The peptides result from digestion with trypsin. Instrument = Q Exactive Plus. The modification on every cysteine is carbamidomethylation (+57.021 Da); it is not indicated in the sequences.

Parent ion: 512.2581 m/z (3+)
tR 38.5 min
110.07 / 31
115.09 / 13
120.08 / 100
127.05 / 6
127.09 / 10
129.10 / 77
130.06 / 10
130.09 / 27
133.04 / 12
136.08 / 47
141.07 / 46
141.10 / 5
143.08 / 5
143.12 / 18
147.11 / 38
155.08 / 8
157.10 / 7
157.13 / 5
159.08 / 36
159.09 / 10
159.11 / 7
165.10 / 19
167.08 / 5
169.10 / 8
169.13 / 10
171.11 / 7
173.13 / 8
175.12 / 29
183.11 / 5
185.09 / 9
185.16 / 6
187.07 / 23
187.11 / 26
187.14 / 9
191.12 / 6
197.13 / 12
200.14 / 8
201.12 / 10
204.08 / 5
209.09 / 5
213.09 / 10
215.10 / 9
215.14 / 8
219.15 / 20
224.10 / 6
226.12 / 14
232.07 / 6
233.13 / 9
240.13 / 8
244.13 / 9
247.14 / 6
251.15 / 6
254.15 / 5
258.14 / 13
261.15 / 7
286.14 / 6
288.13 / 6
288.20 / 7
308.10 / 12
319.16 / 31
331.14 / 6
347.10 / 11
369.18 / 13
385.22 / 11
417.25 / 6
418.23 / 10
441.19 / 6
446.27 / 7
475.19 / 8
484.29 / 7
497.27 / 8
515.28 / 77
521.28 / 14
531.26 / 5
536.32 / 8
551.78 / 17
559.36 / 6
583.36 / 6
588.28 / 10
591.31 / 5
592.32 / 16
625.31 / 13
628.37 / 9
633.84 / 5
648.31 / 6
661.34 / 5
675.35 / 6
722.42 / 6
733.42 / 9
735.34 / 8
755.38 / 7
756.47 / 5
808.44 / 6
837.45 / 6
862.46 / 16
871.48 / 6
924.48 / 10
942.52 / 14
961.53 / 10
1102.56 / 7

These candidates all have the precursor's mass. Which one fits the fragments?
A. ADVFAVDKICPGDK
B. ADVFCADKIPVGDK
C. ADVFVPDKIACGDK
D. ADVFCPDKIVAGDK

B, peptide ADVFCADKIPVGDK.

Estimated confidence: 99%
Fragment ions: immonium F (120.08); y1-H2O (129.10); y1-NH3 (130.09); immonium C(cam) (133.04); y1 (147.11); a2 (159.08); b2 (187.07); y2-H2O (244.13); int. PVG (254.15); y5^2 (258.14); b3 (286.14); y3 (319.16); int. CAD (347.10); int. PVGD (369.18); y4 (418.23); int. CADK (475.19); y5-H2O (497.27); y5 (515.28); y10^2 (551.78); y11^2 (625.31); y6 (628.37); y7 (756.47); y8 (871.48); y9 (942.52); y10 (1102.56)